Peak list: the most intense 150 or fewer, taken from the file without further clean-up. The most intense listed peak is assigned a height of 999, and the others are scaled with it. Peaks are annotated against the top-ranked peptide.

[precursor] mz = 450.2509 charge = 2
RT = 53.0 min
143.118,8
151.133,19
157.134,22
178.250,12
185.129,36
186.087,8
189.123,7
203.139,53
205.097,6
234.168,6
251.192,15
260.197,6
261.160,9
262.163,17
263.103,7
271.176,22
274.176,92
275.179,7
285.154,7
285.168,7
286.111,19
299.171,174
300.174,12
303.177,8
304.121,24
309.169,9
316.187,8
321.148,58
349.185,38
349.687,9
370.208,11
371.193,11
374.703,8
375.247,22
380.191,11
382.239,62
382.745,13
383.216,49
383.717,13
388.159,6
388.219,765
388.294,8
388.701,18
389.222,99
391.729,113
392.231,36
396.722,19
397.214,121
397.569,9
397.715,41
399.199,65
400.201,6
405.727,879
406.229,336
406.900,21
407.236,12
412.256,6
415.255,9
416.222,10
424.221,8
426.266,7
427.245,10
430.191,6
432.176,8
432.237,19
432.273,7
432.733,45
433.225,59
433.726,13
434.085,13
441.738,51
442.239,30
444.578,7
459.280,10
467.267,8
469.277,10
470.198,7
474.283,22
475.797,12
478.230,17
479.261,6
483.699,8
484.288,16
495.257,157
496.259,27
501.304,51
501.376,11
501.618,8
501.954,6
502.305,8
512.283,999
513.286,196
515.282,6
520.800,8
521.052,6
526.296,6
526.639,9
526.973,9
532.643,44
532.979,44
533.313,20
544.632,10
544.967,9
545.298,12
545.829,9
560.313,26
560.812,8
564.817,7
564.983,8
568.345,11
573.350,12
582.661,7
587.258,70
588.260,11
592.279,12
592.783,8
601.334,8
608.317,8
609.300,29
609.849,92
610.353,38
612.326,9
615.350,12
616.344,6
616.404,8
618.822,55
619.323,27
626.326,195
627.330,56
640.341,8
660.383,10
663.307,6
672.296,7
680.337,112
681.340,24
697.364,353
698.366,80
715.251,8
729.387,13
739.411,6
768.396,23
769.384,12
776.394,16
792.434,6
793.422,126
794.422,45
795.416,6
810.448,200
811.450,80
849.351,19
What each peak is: y2 203.139, y3 274.176, y4 388.219, y5 501.304, y6 615.350, y7 729.387, b3 285.154, b4 399.199, b5 512.283, b6 626.326, b7 697.364, b8 810.448, y2-H2O 185.129, y4-H2O 370.208, y4-NH3 371.193, b5-NH3 495.257, b6-H2O 608.317, b6-NH3 609.300, b7-NH3 680.337, b8-H2O 792.434, b8-NH3 793.422, a2 143.118, a5 484.288, precursor-NH3²⁺ 441.738, internal NA 186.087, internal INA 299.171, internal INAL 412.256, y3 13C 275.179, internal INA 13C 300.174, y4 13C 389.222, b4 13C 400.201, precursor-NH3²⁺ 13C 442.239, b5-NH3 13C 496.259, b5 13C 513.286, b6 13C 627.330, b7-NH3 13C 681.340, b7 13C 698.366, b8-NH3 13C 794.422, b8 13C 811.450
Proposed peptide: GLNNINALA [99%]
Mods: none
Elemental formula: C38H66N12O13
Theoretical neutral mass: 898.4872 Da
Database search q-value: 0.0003
Observed mass: 898.487 Da
Residues the ladder does not order: G1-L2

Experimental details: The sample material stems from Homo sapiens. The sample: material: CD34-enriched hematopoietic progenitor cells from mobilized blood; clinical group: benign (no hematological malignancy); extract: HLA class I peptides (W6/32 immunoaffinity); method: nano-LC-MS/MS, Orbitrap Fusion Lumos, CID, positive. Take into account that no protease digestion was applied to these peptides. Fragmentation method: CID.